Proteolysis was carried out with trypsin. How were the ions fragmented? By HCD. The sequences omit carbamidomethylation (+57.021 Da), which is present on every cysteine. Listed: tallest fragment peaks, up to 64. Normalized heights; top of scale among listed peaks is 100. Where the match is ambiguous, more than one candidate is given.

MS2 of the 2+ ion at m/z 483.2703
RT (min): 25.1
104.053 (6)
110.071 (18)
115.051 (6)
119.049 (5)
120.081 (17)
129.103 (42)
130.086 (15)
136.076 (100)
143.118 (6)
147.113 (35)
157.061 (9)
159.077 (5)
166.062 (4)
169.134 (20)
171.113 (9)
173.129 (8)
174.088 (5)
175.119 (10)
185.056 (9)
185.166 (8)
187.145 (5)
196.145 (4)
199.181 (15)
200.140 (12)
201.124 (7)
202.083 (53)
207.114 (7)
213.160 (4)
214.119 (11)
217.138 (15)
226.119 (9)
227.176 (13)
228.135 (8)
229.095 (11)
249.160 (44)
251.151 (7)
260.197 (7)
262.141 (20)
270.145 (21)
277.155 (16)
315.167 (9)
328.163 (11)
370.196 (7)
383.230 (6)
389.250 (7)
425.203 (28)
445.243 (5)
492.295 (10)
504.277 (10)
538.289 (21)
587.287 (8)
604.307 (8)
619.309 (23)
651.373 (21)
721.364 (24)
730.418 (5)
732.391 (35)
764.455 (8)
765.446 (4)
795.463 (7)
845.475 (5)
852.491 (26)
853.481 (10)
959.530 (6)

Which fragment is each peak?
129.10 (y1-H2O+) | 130.09 (y1-NH3+) | 136.08 (immonium Y) | 147.11 (y1+) | 174.09 (a2+) | 185.06 (b2-NH3+) | 202.08 (b2+) | 262.14 (y2+) | 315.17 (b3+) | 425.20 (y3+) | 538.29 (y4+) | 651.37 (y5+) | 764.46 (y6+)

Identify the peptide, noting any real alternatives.
SNILIYDK, probability 0.99
Probably mixed in: YIVNNIIDDNKK, 3+, precursor 483.60. Ions: 277.16 (b2+) | 389.25 (y3+) | 504.28 (y4+) | 604.31 (b5+) | 619.31 (y5+) | 732.39 (y6+) | 845.48 (y7+)